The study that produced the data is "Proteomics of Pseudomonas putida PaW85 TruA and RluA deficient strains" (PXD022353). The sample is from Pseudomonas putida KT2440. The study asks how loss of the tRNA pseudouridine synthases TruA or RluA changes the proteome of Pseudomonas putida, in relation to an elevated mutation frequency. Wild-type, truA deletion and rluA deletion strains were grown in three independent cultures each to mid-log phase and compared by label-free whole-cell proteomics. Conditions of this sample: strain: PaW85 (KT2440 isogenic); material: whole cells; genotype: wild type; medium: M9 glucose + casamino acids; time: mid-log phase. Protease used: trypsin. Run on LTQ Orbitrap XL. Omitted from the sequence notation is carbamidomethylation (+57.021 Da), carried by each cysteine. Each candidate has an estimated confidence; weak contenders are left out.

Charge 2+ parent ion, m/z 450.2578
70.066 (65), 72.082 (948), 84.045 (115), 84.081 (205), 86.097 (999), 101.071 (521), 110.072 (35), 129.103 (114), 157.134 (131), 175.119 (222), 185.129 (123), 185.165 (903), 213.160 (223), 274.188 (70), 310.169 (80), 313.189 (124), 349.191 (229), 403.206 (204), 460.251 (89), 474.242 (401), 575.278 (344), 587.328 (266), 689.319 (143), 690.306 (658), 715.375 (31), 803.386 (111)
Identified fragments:
- y1, 175.119
- y4, 403.206
- y5, 474.242
- y6, 587.328
- y7, 715.375
- b2, 185.129
- b3, 313.189
- a2, 157.134
- Imm-Q-NH3, 84.045
- Imm-L/I, 86.097
- Imm-Q, 101.071
Possible identities: {"LAQLAGNGR": "secure"}
Mods: none
Molecular formula: C37H66N14O12
Monoisotopic mass: 898.4985 Da
Precursor error: +2.9 ppm
Share of listed intensity explained: 43%
Cleavages seen: 5 of 8
Organism: Pseudomonas putida
Precursor neutral mass: 898.501 Da
Order not shown by the fragments: L1-A2, G6-G8